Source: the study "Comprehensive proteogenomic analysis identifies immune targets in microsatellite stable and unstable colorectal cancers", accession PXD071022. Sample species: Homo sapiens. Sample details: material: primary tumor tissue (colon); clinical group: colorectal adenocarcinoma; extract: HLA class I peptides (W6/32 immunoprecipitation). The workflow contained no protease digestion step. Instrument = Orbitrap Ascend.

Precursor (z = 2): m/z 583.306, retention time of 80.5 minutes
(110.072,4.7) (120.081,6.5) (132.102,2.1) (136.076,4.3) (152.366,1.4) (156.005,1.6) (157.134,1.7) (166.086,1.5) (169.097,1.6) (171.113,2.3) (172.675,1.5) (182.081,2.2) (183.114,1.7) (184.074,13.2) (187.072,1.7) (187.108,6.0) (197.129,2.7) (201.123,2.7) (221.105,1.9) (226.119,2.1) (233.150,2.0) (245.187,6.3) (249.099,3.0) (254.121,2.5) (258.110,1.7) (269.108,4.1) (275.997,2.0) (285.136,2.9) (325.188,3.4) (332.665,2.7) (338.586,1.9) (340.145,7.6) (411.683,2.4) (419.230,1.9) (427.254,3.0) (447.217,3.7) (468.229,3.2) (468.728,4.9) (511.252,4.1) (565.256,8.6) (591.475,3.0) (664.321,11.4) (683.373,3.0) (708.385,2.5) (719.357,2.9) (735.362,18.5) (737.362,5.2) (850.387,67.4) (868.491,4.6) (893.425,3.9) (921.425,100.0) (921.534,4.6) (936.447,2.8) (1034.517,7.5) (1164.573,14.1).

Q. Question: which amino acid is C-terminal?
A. L/I = leucine or isoleucine.

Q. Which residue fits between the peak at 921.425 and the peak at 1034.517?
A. Gap: 113.092 | Match: leucine or isoleucine (L/I) | Residue mass: 113.084

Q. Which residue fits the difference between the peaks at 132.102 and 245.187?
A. The gap comes to 113.085. The residue that fits is leucine or isoleucine (L/I), residue mass 113.084.

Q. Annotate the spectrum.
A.
m/z 110.072: imm. H
m/z 132.102: y1
m/z 169.097: AP internal
m/z 171.113: VA internal
m/z 187.072: AD internal
m/z 226.119: PQ internal
m/z 245.187: y2
m/z 258.110: ADA internal
m/z 269.108: b2
m/z 325.188: PQV internal
m/z 332.665: b6++
m/z 340.145: b3
m/z 511.252: PQVAD internal
m/z 565.256: b5
m/z 664.321: b6
m/z 735.362: b7
m/z 850.387: b8
m/z 921.425: b9
m/z 1034.517: b10

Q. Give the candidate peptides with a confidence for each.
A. MHAPQVADAIL
Chance of being right: 0.99

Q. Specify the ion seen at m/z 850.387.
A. At m/z 850.387: b8, corresponding to the first 8 residues (MHAPQVAD), charge 1+.

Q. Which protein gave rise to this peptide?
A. Clathrin heavy chain 1 (CLTC, Q00610), residues 590 to 600.

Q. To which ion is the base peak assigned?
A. At m/z 921.425 the ion is b9, which denotes the first 9 residues (MHAPQVADA), charge 1+.

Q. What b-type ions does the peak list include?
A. b2, b3, b5, b6, b7, b8, b9 and b10.